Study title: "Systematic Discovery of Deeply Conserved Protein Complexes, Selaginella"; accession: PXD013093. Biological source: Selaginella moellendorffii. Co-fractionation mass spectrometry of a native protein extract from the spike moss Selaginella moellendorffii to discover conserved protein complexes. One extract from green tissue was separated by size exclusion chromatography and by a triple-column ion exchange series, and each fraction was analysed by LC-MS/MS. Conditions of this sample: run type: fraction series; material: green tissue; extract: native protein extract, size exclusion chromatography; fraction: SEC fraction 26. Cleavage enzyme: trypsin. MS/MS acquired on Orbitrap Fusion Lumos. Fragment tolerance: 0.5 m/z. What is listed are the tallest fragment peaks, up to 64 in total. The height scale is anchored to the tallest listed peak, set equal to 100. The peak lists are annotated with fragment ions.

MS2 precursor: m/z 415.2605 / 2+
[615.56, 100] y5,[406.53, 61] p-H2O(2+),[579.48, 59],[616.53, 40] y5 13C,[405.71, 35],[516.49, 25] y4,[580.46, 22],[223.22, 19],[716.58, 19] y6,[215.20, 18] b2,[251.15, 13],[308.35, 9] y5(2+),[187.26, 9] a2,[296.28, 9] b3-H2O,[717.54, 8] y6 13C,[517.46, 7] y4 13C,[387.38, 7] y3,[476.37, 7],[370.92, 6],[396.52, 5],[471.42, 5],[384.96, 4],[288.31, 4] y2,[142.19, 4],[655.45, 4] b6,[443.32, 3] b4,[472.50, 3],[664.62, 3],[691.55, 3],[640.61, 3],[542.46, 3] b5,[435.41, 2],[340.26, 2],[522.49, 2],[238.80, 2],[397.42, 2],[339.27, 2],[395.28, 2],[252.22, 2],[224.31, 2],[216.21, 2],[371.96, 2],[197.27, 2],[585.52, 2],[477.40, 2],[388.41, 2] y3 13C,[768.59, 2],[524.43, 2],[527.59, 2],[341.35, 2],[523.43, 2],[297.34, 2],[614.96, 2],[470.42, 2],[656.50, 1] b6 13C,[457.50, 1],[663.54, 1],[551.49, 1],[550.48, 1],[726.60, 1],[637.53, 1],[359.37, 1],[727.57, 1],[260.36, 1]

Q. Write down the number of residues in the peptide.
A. Residues: 7.

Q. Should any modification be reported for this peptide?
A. No modifications to list.

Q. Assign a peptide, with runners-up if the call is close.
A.
- ITVEVLR (almost certain)

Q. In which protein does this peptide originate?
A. PDZ domain-containing protein (SELMODRAFT_176144, D8S1P5), residues 414 to 420; it is shared, with other genes numbering 1.

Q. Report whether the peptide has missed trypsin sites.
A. No site was missed.